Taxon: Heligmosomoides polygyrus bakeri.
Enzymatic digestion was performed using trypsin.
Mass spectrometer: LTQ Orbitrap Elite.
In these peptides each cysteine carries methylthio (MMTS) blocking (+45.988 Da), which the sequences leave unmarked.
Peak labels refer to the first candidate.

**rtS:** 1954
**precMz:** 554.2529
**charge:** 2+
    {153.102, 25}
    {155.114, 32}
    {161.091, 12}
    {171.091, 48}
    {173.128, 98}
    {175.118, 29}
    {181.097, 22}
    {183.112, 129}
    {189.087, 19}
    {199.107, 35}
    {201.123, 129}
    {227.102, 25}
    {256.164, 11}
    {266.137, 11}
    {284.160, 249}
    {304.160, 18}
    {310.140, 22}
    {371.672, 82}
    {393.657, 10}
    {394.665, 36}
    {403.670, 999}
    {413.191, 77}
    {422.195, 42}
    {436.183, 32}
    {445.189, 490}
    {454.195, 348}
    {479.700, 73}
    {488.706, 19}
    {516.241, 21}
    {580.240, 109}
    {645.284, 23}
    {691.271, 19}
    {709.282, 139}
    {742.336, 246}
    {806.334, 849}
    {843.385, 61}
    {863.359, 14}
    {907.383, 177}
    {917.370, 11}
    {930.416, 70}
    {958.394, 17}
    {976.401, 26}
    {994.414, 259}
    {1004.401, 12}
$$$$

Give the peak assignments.
161.091 internal ST-CO, 173.128 a2, 175.118 y1, 181.097 internal TP-H2O, 183.112 b2-H2O, 189.087 internal ST, 199.107 internal TP, 201.123 b2, 227.102 internal PE, 284.160 b3-H2O, 304.160 y2, 371.672 y6-CH4SO²⁺, 394.665 y6-H2O²⁺, 403.670 y6²⁺, 422.195 y7-CH4SO²⁺, 445.189 y7-H2O²⁺, 454.195 y7²⁺, 488.706 y8-H2O²⁺, 516.241 y4-CH4SO, 580.240 y4, 645.284 y5-CH4SO, 691.271 y5-H2O, 709.282 y5, 742.336 y6-CH4SO, 806.334 y6, 843.385 y7-CH4SO, 907.383 y7, 930.416 y8-CH4SO, 976.401 y8-H2O, 994.414 y8

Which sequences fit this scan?
1. ISTPEEM[Oxidation]ER - 99%

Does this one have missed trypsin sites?
There are none.

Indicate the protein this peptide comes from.
F-BAR domain-containing protein (HPBE_LOCUS9834, A0A3P7ZEG5), residues 216 to 224.

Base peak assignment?
m/z 403.670 represents y6²⁺, namely the last 6 residues (PEEMER), charge 2+.